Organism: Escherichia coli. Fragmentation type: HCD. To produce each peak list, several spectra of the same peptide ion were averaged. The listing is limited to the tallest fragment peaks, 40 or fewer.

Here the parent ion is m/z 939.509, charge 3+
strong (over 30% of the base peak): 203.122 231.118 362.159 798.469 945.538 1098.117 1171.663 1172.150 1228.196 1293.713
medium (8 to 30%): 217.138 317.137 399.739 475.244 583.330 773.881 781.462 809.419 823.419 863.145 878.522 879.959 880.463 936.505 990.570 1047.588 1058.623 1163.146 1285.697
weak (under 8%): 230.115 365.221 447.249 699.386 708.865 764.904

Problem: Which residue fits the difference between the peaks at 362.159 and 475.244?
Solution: The two peaks differ by 113.085; this matches leucine or isoleucine (L/I), residue mass 113.084.

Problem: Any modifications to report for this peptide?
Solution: None.

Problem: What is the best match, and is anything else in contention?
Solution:
- MVMLFTNSHTIRDVILFPAMRPVK	0.99

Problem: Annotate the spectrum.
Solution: 203.122 a2, 231.118 b2, 362.159 b3, 399.739 y7++, 447.249 a4, 475.244 b4, 773.881 b13++, 798.469 y7, 823.419 b14++, 878.522 y15++, 879.959 b15++, 880.463 b15++ 13C, 936.505 b16++, 945.538 y8, 990.570 y17++, 1047.588 y18++, 1058.623 y9, 1098.117 y19++, 1163.146 y20-NH3++, 1228.196 y21++, 1293.713 y22++